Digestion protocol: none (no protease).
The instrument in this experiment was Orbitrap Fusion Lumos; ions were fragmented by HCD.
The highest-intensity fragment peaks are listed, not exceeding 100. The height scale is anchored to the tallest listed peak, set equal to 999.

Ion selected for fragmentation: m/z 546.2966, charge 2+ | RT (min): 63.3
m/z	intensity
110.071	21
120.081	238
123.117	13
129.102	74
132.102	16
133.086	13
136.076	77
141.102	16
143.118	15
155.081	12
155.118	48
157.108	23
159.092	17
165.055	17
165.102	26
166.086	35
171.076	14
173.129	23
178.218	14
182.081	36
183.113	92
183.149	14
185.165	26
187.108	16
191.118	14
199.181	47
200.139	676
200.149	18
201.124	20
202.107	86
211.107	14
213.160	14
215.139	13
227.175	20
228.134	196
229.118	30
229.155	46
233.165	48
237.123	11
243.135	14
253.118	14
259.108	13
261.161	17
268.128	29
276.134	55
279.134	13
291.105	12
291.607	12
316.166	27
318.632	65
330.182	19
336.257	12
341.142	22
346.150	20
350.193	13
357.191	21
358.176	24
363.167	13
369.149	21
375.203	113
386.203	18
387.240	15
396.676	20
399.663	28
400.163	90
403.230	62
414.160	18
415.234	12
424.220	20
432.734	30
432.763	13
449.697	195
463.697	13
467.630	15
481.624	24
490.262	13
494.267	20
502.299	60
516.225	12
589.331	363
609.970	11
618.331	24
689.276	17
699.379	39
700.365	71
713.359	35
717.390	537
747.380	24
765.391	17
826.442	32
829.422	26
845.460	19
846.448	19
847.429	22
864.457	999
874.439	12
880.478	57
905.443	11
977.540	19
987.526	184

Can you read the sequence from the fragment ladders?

The precursor ion (m/z 546.2966, charge 2+) has a neutral mass of 1090.579 Da.

For the y series, read from the C-terminus and start from water plus a proton (19.018):
y(n) 403.230: +384.212 = a gap, not read here
y(n) 502.299: +99.069 = V
y(n) 589.331: +87.032 = S
y(n) 717.390: +128.059 = Q
y(n) 864.457: +147.067 = F
y(n) 977.540: +113.083 = L/I
Subtracting the last y ion from MH+: 114.05 = N

Here is the b series, read from the N-terminus and starting from a proton (1.007):
b2 228.134: +227.127 = a gap that fits A + R, or L/I + N, or Q + V (order open)
b3 375.203: +147.069 = F
b(n) 845.460: +470.257 = a gap, not read here
(MH+ - H2O) less the final b ion: 228.12 = a gap that fits D + L/I, or E + V (order open)

From b 845.460, y 403.230 and the neutral mass: 156.10 = R

Result: NLFQSVR{228.12}, incomplete where a mass is shown. Leu and Ile weigh the same, so both are written L.

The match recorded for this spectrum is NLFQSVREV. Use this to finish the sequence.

- EV: calculated 228.111, observed 228.12
Its calculated mass is 1090.577 Da, and the precursor gives 1090.579.

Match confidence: 0.99
Peak labels: {"y3": 403.230, "y4": 502.299, "y5": 589.331, "y6": 717.390, "y7": 864.457, "y7^2+": 432.734, "y8": 977.540, "b2": 228.134, "b3": 375.203, "b7": 845.460, "y2-H2O": 229.118, "y3-NH3": 386.203, "y6-H2O": 699.379, "y6-NH3": 700.365, "y6-H2O^2+": 350.193, "y7-H2O": 846.448, "y7-NH3": 847.429, "y7-NH3^2+": 424.220, "b2-NH3": 211.107, "b3-H2O": 357.191, "b3-NH3": 358.176, "a2": 200.139, "internal-SV": 187.108, "internal-LF-CO": 233.165, "internal-LF": 261.161, "internal-FQ": 276.134, "internal-FQS": 363.167, "immonium F": 120.081}